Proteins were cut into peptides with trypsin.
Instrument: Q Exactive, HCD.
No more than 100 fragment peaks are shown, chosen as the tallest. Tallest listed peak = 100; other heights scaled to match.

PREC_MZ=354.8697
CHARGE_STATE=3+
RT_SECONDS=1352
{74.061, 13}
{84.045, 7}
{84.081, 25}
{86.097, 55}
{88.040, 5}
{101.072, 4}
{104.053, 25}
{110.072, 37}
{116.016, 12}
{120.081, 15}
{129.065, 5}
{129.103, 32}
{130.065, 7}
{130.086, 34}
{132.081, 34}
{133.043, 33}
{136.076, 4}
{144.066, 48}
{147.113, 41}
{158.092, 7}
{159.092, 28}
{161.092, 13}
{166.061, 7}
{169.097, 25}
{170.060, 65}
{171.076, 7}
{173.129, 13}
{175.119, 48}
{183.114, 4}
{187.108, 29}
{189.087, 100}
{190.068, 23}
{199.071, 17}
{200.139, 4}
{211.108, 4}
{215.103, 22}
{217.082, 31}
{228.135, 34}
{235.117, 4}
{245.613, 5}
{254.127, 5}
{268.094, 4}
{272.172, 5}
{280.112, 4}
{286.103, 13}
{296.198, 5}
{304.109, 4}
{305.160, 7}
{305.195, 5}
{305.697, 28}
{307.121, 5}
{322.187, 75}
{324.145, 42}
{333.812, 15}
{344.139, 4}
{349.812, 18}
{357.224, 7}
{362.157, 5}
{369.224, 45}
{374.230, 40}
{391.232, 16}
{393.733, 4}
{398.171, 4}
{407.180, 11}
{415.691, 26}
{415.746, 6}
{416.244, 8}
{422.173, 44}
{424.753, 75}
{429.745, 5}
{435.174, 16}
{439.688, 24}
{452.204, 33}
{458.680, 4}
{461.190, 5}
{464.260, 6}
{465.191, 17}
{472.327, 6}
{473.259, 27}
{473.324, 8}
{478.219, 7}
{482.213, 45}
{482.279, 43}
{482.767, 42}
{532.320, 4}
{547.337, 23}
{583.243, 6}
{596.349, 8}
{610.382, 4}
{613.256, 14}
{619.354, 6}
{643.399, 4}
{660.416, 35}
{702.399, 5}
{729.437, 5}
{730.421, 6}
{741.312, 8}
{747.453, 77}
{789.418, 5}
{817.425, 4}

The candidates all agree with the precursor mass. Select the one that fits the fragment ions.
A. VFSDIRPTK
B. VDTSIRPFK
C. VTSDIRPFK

Pick B, VDTSIRPFK. b and y ions matched: 3 for A, 9 for B and 5 for C.

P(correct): 99%
Fragment assignments: 74.061 -> y1^2, 84.081 -> K-17 immonium, 86.097 -> L/I immonium, 88.040 -> D immonium, 120.081 -> F immonium, 129.103 -> y1-18, 130.086 -> y1-17, 147.113 -> y1, 187.108 -> a2, 215.103 -> b2, 357.224 -> int. SIR, 374.230 -> y6^2, 391.232 -> y3, 415.746 -> y7-18^2, 416.244 -> y7-17^2, 424.753 -> y7^2, 473.259 -> y8-18^2, 547.337 -> y4, 643.399 -> y5-17, 660.416 -> y5, 729.437 -> y6-18, 730.421 -> y6-17, 747.453 -> y6